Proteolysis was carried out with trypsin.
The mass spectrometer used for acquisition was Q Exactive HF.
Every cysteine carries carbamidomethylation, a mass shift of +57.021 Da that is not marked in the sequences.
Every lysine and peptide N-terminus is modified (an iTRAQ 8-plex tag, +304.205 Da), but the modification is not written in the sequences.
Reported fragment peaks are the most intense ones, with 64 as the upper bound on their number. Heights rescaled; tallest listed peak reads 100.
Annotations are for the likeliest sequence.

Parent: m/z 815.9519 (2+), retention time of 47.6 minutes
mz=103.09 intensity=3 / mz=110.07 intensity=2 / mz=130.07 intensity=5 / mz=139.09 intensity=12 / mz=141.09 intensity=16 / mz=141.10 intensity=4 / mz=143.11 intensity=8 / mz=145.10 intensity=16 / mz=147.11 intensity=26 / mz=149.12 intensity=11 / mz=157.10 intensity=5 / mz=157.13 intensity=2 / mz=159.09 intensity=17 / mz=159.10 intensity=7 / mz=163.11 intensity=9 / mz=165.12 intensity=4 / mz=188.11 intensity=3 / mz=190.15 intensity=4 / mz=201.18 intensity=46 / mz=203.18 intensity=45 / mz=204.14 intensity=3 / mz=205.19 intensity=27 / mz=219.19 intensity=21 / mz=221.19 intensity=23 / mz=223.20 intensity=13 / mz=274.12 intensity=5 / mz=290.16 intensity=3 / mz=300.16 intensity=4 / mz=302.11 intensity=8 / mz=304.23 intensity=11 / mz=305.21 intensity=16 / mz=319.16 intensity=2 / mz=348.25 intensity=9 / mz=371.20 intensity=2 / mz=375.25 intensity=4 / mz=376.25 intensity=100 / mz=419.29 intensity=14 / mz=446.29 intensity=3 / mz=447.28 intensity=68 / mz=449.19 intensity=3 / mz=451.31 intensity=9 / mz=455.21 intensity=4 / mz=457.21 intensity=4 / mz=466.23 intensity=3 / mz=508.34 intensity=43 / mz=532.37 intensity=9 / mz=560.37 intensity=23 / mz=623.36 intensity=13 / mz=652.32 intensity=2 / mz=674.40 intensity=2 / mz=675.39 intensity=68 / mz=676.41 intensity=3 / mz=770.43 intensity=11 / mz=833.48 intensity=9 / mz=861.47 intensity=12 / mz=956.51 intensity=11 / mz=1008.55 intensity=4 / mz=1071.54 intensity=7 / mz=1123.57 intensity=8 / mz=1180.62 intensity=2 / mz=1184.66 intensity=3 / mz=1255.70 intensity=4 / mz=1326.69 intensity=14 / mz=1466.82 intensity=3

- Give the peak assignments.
  * 451.31 = y1
* 508.34 = y2
* 623.36 = y3
* 770.43 = y4
* 956.51 = y5
* 1071.54 = y6
* 376.25 = b1
* 447.28 = b2
* 560.37 = b3
* 675.39 = b4
* 861.47 = b5
* 1008.55 = b6
* 1123.57 = b7
* 348.25 = a1
* 419.29 = a2
* 532.37 = a3
* 833.48 = a5
* 302.11 = int(DW)
* 159.09 = immonium W
* 305.21 = whole tag

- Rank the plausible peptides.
  AAIDWFDGK [0.99]

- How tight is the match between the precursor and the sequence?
  Calc. m/z 815.9561, error -5.1 ppm.